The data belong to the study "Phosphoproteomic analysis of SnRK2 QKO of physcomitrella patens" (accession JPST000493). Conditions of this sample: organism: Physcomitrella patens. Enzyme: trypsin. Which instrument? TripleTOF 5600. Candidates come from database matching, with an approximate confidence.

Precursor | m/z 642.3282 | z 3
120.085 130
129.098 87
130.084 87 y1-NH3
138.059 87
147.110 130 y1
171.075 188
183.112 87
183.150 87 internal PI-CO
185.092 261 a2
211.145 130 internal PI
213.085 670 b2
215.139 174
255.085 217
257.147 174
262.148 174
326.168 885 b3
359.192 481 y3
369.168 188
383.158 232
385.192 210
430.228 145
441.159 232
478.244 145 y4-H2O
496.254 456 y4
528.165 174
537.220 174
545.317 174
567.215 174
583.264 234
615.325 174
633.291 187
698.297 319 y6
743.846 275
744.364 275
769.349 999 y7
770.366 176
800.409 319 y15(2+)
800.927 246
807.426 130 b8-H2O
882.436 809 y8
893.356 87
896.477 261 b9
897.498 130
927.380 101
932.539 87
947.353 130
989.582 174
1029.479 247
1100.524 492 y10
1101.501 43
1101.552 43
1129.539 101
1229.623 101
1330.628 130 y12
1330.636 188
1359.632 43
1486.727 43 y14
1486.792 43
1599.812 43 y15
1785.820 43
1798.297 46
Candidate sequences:
1) DPILGVTEAFLADSHPDK (0.99)
Matched intensity: 53% | Bond coverage: 12 of 17 | Neutral mass: 1923.963 Da | Order not fixed by the main ion series: D1-P2, G5-V6, T7-E8, D13-S14, P16-D17